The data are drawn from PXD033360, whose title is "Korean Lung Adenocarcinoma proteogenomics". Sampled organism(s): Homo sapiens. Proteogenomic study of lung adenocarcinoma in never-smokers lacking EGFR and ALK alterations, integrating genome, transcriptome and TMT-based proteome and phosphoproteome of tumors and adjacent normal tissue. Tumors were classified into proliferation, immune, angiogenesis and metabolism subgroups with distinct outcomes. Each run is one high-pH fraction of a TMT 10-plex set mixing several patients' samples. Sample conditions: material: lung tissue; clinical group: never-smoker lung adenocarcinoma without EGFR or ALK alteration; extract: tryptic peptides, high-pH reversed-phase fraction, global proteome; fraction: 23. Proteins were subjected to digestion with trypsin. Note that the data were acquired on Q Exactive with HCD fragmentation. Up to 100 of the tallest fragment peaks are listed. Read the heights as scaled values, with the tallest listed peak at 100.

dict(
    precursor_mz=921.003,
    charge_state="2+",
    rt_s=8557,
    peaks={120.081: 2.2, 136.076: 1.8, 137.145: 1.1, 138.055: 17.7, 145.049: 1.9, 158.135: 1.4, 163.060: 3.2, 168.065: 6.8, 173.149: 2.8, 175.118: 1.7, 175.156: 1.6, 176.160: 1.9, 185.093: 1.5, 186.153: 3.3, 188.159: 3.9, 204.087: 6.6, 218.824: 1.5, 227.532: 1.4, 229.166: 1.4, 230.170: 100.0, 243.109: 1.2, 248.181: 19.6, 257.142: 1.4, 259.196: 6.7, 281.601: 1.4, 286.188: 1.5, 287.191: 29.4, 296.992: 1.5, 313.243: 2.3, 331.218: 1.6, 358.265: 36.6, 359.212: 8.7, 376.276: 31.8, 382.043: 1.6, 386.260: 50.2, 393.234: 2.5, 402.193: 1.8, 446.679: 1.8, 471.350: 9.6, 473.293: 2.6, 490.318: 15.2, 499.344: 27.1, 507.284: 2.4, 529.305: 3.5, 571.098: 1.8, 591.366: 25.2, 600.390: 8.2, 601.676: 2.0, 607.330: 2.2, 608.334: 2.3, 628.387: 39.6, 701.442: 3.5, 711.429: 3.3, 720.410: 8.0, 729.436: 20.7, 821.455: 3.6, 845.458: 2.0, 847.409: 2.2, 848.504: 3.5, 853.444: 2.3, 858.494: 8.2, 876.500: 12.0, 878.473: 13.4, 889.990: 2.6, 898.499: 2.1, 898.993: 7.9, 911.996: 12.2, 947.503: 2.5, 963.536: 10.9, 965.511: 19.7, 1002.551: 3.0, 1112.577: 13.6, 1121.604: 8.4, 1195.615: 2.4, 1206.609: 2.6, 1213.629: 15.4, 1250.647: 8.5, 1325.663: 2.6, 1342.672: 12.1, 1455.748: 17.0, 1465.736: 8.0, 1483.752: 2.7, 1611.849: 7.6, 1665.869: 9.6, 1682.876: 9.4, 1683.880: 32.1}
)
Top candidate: (+229.16)-GVLETFSGTETNK(+229.16)
Match probability: 99%
Alternatives: none found
Modifications: a TMT 6/10/11-plex tag on the N-terminus and a TMT 6/10/11-plex tag on K13; Chemical formula: C75[13C]8H135N17[15N]2O27; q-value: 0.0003; From protein: GTP:AMP phosphotransferase AK3, mitochondrial (AK3, Q9UIJ7); Taxon: Homo sapiens
Peak assignments: 120.081 Imm-F | 230.170 tag ion | 259.196 a1 | 287.191 b1 | 358.265 a2 | 376.276 y1 | 386.260 b2 | 471.350 a3 | 473.293 y2-NH3 | 490.318 y2 | 499.344 b3 | 591.366 y3 | 600.390 a4 | 628.387 b4 | 701.442 a5 | 711.429 b5-H2O | 720.410 y4 | 729.436 b5 | 821.455 y5 | 848.504 a6 | 858.494 b6-H2O | 876.500 b6 | 878.473 y6 | 911.996 parent-H2O 2+ | 947.503 y7-H2O | 963.536 b7 | 965.511 y7 | 1002.551 b8-H2O | 1112.577 y8 | 1121.604 b9 | 1195.615 y9-H2O | 1213.629 y9 | 1250.647 b10 | 1342.672 y10 | 1455.748 y11 | 1465.736 b12